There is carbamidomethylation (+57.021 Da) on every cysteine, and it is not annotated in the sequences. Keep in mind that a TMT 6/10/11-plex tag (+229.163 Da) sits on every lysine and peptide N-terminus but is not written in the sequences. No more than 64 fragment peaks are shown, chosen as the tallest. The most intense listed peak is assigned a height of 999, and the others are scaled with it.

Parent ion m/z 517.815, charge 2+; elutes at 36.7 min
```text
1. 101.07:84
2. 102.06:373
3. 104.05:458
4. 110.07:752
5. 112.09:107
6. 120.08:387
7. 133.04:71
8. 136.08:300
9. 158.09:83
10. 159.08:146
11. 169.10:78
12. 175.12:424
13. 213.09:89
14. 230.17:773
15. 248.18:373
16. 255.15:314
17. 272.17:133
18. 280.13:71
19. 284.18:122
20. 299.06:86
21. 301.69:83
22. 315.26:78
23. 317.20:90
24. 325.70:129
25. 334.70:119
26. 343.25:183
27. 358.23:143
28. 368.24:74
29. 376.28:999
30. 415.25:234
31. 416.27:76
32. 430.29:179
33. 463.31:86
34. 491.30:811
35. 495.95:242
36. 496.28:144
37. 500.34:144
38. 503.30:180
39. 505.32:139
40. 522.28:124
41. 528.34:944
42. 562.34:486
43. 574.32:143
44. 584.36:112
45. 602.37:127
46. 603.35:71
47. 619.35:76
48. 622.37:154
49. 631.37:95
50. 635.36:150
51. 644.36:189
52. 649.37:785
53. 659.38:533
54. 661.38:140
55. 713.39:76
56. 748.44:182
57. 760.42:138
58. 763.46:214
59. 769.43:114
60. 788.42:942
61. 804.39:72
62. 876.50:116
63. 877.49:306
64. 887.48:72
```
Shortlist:
1) SVSFLPR (good)
Modified residues: only the fixed ones
Molecular formula: C45[13C]4H80N11[15N]O12
Theoretical neutral mass: 1033.6123 Da
Share of listed intensity explained: 18%
Bonds covered: 5 of 6
Observed mass: 1033.615 Da
Residues whose order the peaks leave open: F4-L5
Fragment annotation:
```text
1. 101.07:84 (n/a)
2. 102.06:373 (n/a)
3. 104.05:458 (n/a)
4. 110.07:752 (n/a)
5. 112.09:107 (R-NH3 immonium)
6. 120.08:387 (F immonium)
7. 133.04:71 (n/a)
8. 136.08:300 (n/a)
9. 158.09:83 (y1-NH3)
10. 159.08:146 (n/a)
11. 169.10:78 (n/a)
12. 175.12:424 (y1)
13. 213.09:89 (n/a)
14. 230.17:773 (cleaved tag)
15. 248.18:373 (n/a)
16. 255.15:314 (y2-NH3)
17. 272.17:133 (y2)
18. 280.13:71 (n/a)
19. 284.18:122 (n/a)
20. 299.06:86 (n/a)
21. 301.69:83 (n/a)
22. 315.26:78 (n/a)
23. 317.20:90 (b1)
24. 325.70:129 (n/a)
25. 334.70:119 (n/a)
26. 343.25:183 (n/a)
27. 358.23:143 (n/a)
28. 368.24:74 (n/a)
29. 376.28:999 (n/a)
30. 415.25:234 (n/a)
31. 416.27:76 (b2)
32. 430.29:179 (n/a)
33. 463.31:86 (n/a)
34. 491.30:811 (n/a)
35. 495.95:242 (n/a)
36. 496.28:144 (n/a)
37. 500.34:144 (n/a)
38. 503.30:180 (b3)
39. 505.32:139 (n/a)
40. 522.28:124 (n/a)
41. 528.34:944 (n/a)
42. 562.34:486 (n/a)
43. 574.32:143 (n/a)
44. 584.36:112 (n/a)
45. 602.37:127 (n/a)
46. 603.35:71 (n/a)
47. 619.35:76 (y5)
48. 622.37:154 (n/a)
49. 631.37:95 (n/a)
50. 635.36:150 (n/a)
51. 644.36:189 (n/a)
52. 649.37:785 (n/a)
53. 659.38:533 (n/a)
54. 661.38:140 (n/a)
55. 713.39:76 (n/a)
56. 748.44:182 (n/a)
57. 760.42:138 (n/a)
58. 763.46:214 (b5)
59. 769.43:114 (n/a)
60. 788.42:942 (n/a)
61. 804.39:72 (n/a)
62. 876.50:116 (n/a)
63. 877.49:306 (n/a)
64. 887.48:72 (n/a)
```

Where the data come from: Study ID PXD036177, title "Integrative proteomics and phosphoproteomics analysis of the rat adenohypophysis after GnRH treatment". The sample was taken from Rattus norvegicus. Experimental condition: material: adenohypophysis; multiplexed conditions: negative control and GnRH (gonadorelin) treated. Enzyme used for proteolysis: trypsin. MS instrument: Q Exactive HF | fragmentation: HCD.